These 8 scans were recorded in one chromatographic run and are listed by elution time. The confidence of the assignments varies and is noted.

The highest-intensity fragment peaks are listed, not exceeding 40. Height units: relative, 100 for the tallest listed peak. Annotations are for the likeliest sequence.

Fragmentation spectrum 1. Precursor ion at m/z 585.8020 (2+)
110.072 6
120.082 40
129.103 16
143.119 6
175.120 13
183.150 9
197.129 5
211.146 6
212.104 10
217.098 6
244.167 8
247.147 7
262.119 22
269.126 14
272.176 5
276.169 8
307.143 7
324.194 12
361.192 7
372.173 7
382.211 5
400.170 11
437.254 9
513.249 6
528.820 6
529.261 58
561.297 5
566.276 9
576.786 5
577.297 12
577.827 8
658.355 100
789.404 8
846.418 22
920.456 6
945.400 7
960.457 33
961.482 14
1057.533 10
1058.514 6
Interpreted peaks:
mz,ion
175.120,y1 +R
276.169,y2 +T
561.297,y5 +GVE
658.355,y6 +P
789.404,y7 +M
846.418,y8 +G
960.457,y9 +N
1057.533,y10 +P
529.261,y10^2
211.146,b2 +IP
382.211,b4 +NG
513.249,b5 +M
183.150,a2
576.786,prec-18^2
577.297,prec-17^2
212.104,internal-PN
269.126,internal-PNG
400.170,internal-PNGM
Ranking:
1. IPNGMPGVETR [99%]
Calculated mass: 1169.5863 Da; Cleavages seen: 8 of 10; Precursor neutral mass: 1169.589 Da

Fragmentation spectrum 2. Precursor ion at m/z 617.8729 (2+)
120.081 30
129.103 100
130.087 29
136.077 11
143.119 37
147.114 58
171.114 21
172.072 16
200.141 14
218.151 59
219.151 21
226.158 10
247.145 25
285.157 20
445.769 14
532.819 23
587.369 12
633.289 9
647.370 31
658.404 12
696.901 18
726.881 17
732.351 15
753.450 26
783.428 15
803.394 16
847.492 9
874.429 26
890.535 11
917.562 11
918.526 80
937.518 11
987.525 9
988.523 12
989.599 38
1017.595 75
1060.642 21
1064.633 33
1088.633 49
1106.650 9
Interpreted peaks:
mz,ion
147.114,y1 +K
218.151,y2 +A
917.562,y8
1064.633,y9 +F
532.819,y9^2
171.114,b2 +AV
587.369,b5 +FIR
658.404,b6 +A
918.526,b8 +PY
1017.595,b9 +V
1088.633,b10 +A
129.103,y1-18
130.087,y1-17
200.141,y2-18
143.119,a2
890.535,a8
989.599,a9
1060.642,a10
219.151,internal-VF-28
247.145,internal-VF
120.081,imm. F
136.077,imm. Y
Ranking:
1. AVFIRAPYVAK [99%]
Calculated mass: 1233.7234 Da; Cleavages seen: 7 of 10; Precursor neutral mass: 1233.731 Da

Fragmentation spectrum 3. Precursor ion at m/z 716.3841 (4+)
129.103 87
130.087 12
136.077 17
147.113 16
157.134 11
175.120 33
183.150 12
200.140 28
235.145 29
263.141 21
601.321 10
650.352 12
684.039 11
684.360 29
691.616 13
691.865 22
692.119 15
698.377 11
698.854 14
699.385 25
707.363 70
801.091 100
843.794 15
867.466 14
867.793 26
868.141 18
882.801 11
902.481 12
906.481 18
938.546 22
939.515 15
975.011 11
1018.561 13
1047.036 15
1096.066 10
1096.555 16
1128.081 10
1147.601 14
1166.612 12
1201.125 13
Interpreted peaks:
mz,ion
147.113,y1 +K
1096.066,y19^2
1201.125,y21^2 +PL
801.091,y21^3
843.794,y22^3 +K
867.466,y23^3 +A
691.616,y24^4 +Y
263.141,b2 +VY
129.103,y1-18
130.087,y1-17
200.140,y2-18
938.546,b9-18
235.145,a2
136.077,imm. Y
691.865,y24^4 isotope
692.119,y24^4 2nd isotope
867.793,y23^3 isotope
Ranking:
1. VYAKPLVQGESRYPLTEEERDAIAK [60%]
Precursor neutral mass: 2861.507 Da

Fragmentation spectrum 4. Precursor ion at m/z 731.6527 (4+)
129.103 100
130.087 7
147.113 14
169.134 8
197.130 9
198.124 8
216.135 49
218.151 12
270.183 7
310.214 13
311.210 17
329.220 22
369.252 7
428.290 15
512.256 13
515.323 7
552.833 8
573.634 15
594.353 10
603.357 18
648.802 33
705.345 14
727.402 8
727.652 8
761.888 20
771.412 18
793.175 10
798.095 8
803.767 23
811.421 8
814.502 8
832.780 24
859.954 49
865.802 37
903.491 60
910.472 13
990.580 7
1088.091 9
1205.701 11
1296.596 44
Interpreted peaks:
mz,ion
147.113,y1 +K
218.151,y2 +A
990.580,b10
129.103,y1-18
130.087,y1-17
329.220,y3-17
910.472,y16-17^2
727.402,prec-17^4
727.652,prec-17^4 isotope
Ranking:
1. LVSPHGGKLTPVLLPESERADYM(ox)AKAK [60%]
Precursor neutral mass: 2922.582 Da

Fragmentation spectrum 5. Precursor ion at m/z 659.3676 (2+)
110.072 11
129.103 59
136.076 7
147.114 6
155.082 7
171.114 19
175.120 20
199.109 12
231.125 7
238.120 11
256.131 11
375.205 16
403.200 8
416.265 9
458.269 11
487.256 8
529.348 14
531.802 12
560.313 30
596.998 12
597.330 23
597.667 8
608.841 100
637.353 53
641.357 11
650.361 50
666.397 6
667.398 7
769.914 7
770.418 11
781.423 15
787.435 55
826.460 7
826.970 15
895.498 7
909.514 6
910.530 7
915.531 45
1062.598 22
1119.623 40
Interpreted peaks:
mz,ion
175.120,y1 +R
416.265,y4 +AGL
529.348,y5 +L
787.435,y7 +EE
915.531,y8 +K
458.269,y8^2
1062.598,y9 +F
531.802,y9^2
1119.623,y10 +G
560.313,y10^2
608.841,y11^2 +P
199.109,b2 +TP
256.131,b3 +G
403.200,b4 +F
487.256,b9^2
238.120,b3-18
171.114,a2
375.205,a4
650.361,prec-18^2
155.082,internal-PG
Ranking:
1. TPGFKEELAGLR [99%]
Calculated mass: 1316.7089 Da; Cleavages seen: 9 of 11; Precursor neutral mass: 1316.721 Da

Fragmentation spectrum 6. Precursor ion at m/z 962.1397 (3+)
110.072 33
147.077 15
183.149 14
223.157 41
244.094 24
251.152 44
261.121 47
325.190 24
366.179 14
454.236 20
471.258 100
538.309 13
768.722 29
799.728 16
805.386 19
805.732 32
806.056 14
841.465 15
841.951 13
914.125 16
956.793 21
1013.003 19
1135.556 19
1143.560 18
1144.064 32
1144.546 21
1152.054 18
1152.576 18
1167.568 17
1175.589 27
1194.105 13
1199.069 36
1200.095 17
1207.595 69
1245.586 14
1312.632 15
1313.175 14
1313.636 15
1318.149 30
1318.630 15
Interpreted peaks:
mz,ion
147.077,y1 +Q
261.121,y2 +N
471.258,y4 +PL
251.152,b2 +HI
366.179,b3 +D
538.309,b9^2
841.465,b14^2
1013.003,b17^2 +NND
1143.560,b19^2 +M(ox)N
1207.595,b20^2 +Q
244.094,y2-17
454.236,y4-17
1199.069,b20-17^2
223.157,a2
325.190,internal-PLN
110.072,imm. H
1144.064,b19^2 isotope
Ranking:
1. HIDVLNNRLKYISDNNDM(ox)NQPLNQ [90%]
Calculated mass: 2883.3934 Da; Cleavages seen: 9 of 23; Precursor neutral mass: 2883.397 Da

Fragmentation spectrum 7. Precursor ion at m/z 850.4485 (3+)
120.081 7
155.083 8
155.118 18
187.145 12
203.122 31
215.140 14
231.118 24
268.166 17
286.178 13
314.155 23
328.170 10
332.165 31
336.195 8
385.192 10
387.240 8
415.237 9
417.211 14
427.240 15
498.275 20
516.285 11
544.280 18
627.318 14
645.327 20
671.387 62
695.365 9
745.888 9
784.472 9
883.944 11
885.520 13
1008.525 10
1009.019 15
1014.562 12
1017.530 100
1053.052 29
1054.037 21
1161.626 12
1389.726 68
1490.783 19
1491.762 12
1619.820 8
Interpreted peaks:
mz,ion
671.387,y6
336.195,y6^2
784.472,y7 +L
885.520,y8 +T
1014.562,y9 +E
1161.626,y10 +F
1389.726,y12 +PM
695.365,y12^2
1490.783,y13 +T
745.888,y13^2
1619.820,y14 +E
883.944,y15^2 +F
1017.530,y18^2 +PGL
1053.052,y19^2 +A
231.118,b2 +VM
332.165,b3 +T
516.285,b5 +IA
1008.525,y18-18^2
1009.019,y18-17^2
314.155,b3-18
427.240,b4-18
498.275,b5-18
203.122,a2
155.083,internal-PG
187.145,internal-TI-28
215.140,internal-TI
268.166,internal-PGL
286.178,internal-TIA
415.237,internal-PGLF
544.280,internal-PGLFE
645.327,internal-PGLFET
120.081,imm. F
Ranking:
1. VMTIAPGLFETPMFETLPEAARK [99%]
Calculated mass: 2548.3070 Da; Cleavages seen: 13 of 22; Precursor neutral mass: 2548.324 Da

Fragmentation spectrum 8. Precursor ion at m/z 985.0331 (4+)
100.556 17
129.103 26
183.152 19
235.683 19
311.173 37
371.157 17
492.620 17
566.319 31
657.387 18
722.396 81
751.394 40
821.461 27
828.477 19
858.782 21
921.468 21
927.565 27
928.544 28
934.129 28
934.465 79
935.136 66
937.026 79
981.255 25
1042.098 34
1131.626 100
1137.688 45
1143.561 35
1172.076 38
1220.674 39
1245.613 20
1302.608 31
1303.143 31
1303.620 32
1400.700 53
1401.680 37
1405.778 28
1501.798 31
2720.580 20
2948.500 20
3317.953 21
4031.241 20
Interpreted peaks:
mz,ion
921.468,y17^2
1143.561,y21^2
1172.076,y22^2 +G
1245.613,y23^2 +F
1302.608,y24^2 +N
1400.700,y26^2 +PV
934.129,y26^3
828.477,b8
927.565,b9 +V
1137.688,b11 +PI
311.173,internal-PVN
934.465,y26^3 isotope
Ranking:
1. GIKLTSVEVPIPVNFGPAFEGETIRKGDTYVEFGGGR [60%]
Precursor neutral mass: 3936.103 Da

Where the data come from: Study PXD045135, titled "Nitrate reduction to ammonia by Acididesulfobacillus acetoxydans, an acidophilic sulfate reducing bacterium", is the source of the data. The biological source of the sample is Acididesulfobacillus acetoxydans. Experimental condition: strain: DSM 29876; material: cells; medium: anoxic basal medium with glycerol and yeast extract; time: mid-exponential phase; treatment: sulfate as electron acceptor (20 mM sulfate). Digestion enzyme: trypsin. The mass spectrometer used was Orbitrap Exploris 480, with HCD as the fragmentation method.